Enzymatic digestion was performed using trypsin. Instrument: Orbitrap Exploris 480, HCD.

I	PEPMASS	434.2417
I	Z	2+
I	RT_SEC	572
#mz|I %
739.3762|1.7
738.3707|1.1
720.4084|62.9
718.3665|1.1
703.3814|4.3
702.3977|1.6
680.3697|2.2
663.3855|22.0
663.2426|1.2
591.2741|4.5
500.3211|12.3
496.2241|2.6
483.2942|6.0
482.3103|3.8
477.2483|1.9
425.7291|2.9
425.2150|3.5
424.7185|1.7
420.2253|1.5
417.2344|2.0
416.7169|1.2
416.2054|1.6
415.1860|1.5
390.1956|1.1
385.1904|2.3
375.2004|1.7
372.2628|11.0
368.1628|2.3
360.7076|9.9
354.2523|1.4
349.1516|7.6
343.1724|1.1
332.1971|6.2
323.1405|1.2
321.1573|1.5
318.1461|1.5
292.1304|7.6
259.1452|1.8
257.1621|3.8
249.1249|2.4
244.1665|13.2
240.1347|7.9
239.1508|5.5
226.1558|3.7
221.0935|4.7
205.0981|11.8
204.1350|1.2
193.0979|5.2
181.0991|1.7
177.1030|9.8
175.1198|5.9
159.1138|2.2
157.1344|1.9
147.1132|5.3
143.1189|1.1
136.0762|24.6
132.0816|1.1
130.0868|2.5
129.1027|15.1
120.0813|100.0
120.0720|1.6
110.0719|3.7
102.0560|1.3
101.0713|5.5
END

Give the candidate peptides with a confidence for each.
FGYQKPK (high, 99%)

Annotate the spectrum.
101.07 → Imm-Q
120.08 → Imm-F
129.10 → y1-H2O
130.09 → y1-NH3
136.08 → Imm-Y
147.11 → y1
177.10 → a2
193.10 → int(GY-CO)
205.10 → b2
221.09 → int(GY)
226.16 → y2-H2O
244.17 → y2
257.16 → int(QK)
292.13 → int(YQ)
332.20 → y5²⁺
349.15 → int(GYQ)
354.25 → y3-H2O
360.71 → y6²⁺
368.16 → b3
372.26 → y3
420.23 → int(YQK)
425.73 → prec-NH3²⁺
477.25 → int(GYQK)
482.31 → y4-H2O
483.29 → y4-NH3
496.22 → b4
500.32 → y4
663.39 → y5
703.38 → y6-NH3
720.41 → y6